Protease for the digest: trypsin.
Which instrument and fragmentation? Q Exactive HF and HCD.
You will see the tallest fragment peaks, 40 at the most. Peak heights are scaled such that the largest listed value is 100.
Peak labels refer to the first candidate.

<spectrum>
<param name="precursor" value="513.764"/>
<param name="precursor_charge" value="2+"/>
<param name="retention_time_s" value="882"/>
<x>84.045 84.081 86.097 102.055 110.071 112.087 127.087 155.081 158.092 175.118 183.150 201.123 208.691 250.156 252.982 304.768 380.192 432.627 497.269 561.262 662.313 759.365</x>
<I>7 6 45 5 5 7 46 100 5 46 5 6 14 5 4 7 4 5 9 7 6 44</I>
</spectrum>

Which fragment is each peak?
84.045 → imm(E-H2O)
86.097 → imm(L/I)
102.055 → imm(E)
112.087 → imm(R-NH3)
127.087 → a2
155.081 → b2
158.092 → y1-NH3
175.118 → y1
250.156 → b3-H2O
380.192 → y6^2+
561.262 → y4
662.313 → y5
759.365 → y6

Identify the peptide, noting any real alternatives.
GPLPTEEQR
Probability correct: 0.99

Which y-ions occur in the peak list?
y1, y4, y5 and y6.

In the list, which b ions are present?
b2.

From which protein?
Plectin (PLEC, Q15149), residues 130 to 138.